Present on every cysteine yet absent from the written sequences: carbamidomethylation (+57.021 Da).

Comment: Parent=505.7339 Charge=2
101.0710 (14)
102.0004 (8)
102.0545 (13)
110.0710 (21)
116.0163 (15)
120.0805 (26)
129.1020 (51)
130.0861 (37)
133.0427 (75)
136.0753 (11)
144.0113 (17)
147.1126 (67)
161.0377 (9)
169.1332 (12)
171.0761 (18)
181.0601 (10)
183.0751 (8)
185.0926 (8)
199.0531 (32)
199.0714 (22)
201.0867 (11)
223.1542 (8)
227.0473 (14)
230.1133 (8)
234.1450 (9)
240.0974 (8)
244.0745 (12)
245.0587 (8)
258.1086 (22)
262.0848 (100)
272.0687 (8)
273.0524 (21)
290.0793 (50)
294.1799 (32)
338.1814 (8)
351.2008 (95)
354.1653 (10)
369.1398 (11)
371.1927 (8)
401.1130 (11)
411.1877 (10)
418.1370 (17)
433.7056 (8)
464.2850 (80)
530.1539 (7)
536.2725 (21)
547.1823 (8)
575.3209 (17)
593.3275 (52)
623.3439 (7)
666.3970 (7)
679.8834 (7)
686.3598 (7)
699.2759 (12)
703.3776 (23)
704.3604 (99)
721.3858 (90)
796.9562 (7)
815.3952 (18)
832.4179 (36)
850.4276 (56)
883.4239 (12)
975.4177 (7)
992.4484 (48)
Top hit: CEQELGFK
Certainty: secure, 99%
Mods: only the fixed ones; Formula: C43H67N11O15S; Calculated mass: 1009.4539 Da; Mass error: -0.6 ppm; Intensity explained: 71%; Bonds covered: 7 of 7; Observed mass: 1009.453 Da
Peaks accounted for: Imm-Q (101.0710); Imm-E (102.0545); Imm-F (120.0805); y1-H2O (129.1020); y1-NH3 (130.0861); a1 (133.0427); y1 (147.1126); int. EQ-CO (230.1133); int. EQ-H2O (240.0974); int. EQ (258.1086); a2 (262.0848); b2-H2O (272.0687); b2 (290.0793); y2 (294.1799); y3 (351.2008); int. QEL (371.1927); b3-NH3 (401.1130); b3 (418.1370); y4 (464.2850); b4-NH3 (530.1539); b4 (547.1823); y5-H2O (575.3209); y5 (593.3275); b6-H2O (699.2759); y6-H2O (703.3776); y6-NH3 (704.3604); y6 (721.3858); y7-H2O (832.4179); y7 (850.4276)

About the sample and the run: For digestion, trypsin was used. Data acquired on Orbitrap Fusion Lumos.